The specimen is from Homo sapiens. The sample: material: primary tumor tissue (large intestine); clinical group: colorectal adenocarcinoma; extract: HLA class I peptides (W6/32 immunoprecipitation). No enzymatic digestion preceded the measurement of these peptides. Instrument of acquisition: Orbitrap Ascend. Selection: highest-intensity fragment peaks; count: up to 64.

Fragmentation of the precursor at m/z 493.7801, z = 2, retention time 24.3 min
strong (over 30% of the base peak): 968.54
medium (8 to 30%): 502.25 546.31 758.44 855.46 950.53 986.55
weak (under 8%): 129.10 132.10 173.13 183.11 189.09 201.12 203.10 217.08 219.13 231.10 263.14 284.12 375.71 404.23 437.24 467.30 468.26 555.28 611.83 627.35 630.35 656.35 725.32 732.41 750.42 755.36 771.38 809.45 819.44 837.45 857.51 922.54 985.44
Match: EVKKPGESL
Confidence: 99%
Close rivals: none in contention
Molecular formula: C43H75N11O15
Monoisotopic mass: 985.5444 Da
Precursor error: +1.3 ppm
Backbone bonds with an ion: 6 of 8
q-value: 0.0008
Precursor neutral mass: 985.546 Da
Stretches of unproven order: P5-E7
Explained peaks: 132.10 y1, 219.13 y2, 502.25 y5, 630.35 y6, 758.44 y7, 857.51 y8, 855.46 b8, 467.30 b4-H2O, 750.42 b7-H2O, 375.71 b7-H2O(2+), 837.45 b8-H2O, 201.12 a2, 986.55 prec, 284.12 int(PGE)